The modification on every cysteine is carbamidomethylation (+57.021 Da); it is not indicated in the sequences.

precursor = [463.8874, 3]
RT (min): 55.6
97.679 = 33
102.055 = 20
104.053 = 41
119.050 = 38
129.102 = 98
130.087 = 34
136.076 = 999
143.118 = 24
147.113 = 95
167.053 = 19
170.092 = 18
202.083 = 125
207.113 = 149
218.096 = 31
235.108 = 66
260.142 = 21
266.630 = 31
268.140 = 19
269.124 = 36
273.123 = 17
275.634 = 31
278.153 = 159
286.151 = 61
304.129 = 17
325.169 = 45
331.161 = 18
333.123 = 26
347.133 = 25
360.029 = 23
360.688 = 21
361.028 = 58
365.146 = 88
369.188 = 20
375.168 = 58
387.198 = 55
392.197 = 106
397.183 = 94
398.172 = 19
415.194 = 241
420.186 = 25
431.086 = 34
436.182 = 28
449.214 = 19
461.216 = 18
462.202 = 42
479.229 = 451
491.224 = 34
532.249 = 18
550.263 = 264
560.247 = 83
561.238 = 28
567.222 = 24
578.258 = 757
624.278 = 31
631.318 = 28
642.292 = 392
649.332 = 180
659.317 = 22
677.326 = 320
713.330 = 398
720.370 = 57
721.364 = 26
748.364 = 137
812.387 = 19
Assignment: EREYVAYSNMK (prob. 99%)
Mods: none
Monoisotopic mass: 1388.6395 Da
Precursor mass error: +0.7 ppm
Intensity explained: 90%
Backbone bonds with an ion: 9 of 10
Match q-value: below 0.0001
Protein: Enoyl-CoA hydratase/isomerase domain-containing protein (LtaPh_3633800, A0A640KUU3)
Residues: 636-646
Protein's organism: Leishmania tarentolae
Precursor neutral mass: 1388.640 Da
Annotated peaks:
- y1, 147.113
- y2, 278.153
- y3, 392.197
- y4, 479.229
- y5, 642.292
- y6, 713.330
- b2, 286.151
- b3, 415.194
- b4, 578.258
- b5, 677.326
- b6, 748.364
- y1-H2O, 129.102
- y1-NH3, 130.087
- y2-H2O, 260.142
- y3-NH3, 375.168
- y4-H2O, 461.216
- y4-NH3, 462.202
- y5-H2O, 624.278
- b2-H2O, 268.140
- b2-NH3, 269.124
- b3-H2O, 397.183
- b3-NH3, 398.172
- b4-H2O, 560.247
- b5-H2O, 659.317
- b8-NH3++, 491.224
- a1, 102.055
- a3, 387.198
- a4, 550.263
- a5, 649.332
- a6, 720.370
- SN internal, 202.083
- AY-CO internal, 207.113
- AY internal, 235.108
- SNM internal, 333.123
- YSN-H2O internal, 347.133
- YSN internal, 365.146
- AYSN internal, 436.182
- REY internal, 449.214
- immonium M, 104.053
- immonium Y, 136.076

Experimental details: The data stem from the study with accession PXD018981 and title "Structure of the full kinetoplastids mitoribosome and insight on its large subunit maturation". Species in the dataset: Leishmania tarentolae and Trypanosoma cruzi cruzi. Enzyme: trypsin. The fragmentation method was HCD, and the measurements were made on Q Exactive.